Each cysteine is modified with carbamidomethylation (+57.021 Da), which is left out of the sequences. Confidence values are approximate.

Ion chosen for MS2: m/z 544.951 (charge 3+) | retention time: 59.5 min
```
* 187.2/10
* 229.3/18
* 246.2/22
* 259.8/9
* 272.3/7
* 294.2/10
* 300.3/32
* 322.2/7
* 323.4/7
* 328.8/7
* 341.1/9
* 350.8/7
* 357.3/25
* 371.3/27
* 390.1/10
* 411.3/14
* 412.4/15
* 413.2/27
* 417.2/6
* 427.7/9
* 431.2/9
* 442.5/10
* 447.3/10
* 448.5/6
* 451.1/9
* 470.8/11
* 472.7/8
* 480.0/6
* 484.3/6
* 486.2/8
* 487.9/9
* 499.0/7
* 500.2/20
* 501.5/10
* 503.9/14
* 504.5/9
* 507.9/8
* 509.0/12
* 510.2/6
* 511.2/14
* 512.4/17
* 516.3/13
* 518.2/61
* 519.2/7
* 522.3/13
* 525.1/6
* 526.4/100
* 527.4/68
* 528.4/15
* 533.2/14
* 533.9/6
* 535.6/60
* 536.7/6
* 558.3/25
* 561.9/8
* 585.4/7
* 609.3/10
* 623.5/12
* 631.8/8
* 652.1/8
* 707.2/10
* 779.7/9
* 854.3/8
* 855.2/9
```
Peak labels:
371.3,y3 +PVR
518.2,y4 +F
259.8,y4++
511.2,y8++
512.4,b5
854.3,b8 +TIQ
427.7,b8++
558.3,b10++ +NF
631.8,b11++ +F
300.3,a3
519.2,y4 iso1
Candidate: DPDAITIQNFFPVR, probability 0.90
Modifications: none
Molecular formula: C75H113N19O22
From protein: Uncharacterized protein (BN1708_002446, A0A0G4KTL5)

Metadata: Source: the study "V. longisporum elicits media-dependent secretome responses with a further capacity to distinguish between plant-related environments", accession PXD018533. The sample is from Verticillium longisporum. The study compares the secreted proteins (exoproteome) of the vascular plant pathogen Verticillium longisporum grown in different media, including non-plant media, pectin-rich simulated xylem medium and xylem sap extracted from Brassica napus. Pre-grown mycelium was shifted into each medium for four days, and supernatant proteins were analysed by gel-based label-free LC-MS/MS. Experimental condition: strain: Vl43; material: culture supernatant (exoproteome); medium: simulated xylem medium; time: 4 days in test medium after 4 days pre-culture. Enzyme used for proteolysis: trypsin. Note that the data were acquired on LTQ Orbitrap Velos with CID fragmentation. Fragments were measured at unit resolution, so match them within 0.5 m/z.